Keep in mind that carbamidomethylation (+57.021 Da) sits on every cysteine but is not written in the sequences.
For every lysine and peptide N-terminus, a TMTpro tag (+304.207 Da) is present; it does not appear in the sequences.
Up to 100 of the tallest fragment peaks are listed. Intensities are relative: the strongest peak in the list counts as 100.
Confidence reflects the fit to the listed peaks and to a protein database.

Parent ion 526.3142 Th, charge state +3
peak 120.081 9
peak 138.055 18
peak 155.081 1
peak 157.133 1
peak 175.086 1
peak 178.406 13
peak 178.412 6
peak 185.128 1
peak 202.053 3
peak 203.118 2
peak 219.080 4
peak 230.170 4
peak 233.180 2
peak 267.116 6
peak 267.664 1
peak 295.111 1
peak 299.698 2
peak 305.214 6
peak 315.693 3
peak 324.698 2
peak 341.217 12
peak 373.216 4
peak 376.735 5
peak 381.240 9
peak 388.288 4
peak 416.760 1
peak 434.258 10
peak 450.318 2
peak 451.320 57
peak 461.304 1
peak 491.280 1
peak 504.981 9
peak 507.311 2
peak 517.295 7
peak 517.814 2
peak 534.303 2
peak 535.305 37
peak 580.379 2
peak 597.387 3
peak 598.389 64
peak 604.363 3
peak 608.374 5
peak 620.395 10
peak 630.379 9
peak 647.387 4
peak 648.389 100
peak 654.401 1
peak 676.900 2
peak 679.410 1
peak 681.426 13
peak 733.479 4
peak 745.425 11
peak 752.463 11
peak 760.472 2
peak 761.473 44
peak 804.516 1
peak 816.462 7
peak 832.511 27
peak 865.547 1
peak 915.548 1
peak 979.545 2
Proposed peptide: ETLLAM[Oxidation]FK
Certainty: very high
Calculated mass: 1575.9191 Da
Error: +1.0 ppm
Explained intensity: 82%
Bond coverage: 7 of 7
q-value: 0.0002
From protein: Threonine--tRNA ligase 1, cytoplasmic (TARS1, P26639)
Location: 224-231
Organism: Homo sapiens
Labelled peaks: 451.320 (y1); 598.389 (y2); 299.698 (y2++); 745.425 (y3); 373.216 (y3++); 816.462 (y4); 434.258 (b1); 535.305 (b2); 648.389 (b3); 761.473 (b4); 832.511 (b5); 979.545 (b6); 580.379 (y2-H2O); 681.426 (y3-CH4SO); 341.217 (y3-CH4SO++); 752.463 (y4-CH4SO); 865.547 (y5-CH4SO); 517.295 (b2-H2O); 630.379 (b3-H2O); 915.548 (b6-CH4SO); 507.311 (a2); 620.395 (a3); 733.479 (a4); 804.516 (a5); 504.981 (p-CH4SO+++); 157.133 (LA-CO internal); 185.128 (LA internal); 219.080 (AM[Oxidation] internal); 267.116 (M[Oxidation]F-CO internal); 295.111 (M[Oxidation]F internal); 120.081 (immonium F); 305.214 (whole tag)

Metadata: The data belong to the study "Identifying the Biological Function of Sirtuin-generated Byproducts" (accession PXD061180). Biological source: Homo sapiens. Experimental condition: strain: HCT116; material: cell lysate; extract: soluble fraction after 48-58 °C heat gradient; multiplexed treatments: water control, O-acetyl-ADP-ribose, ADP-ribose, nicotinamide, NAD, AMP (1 mM each). Proteins were subjected to digestion with trypsin. Spectra were acquired by HCD fragmentation; the instrument was Orbitrap Fusion Lumos.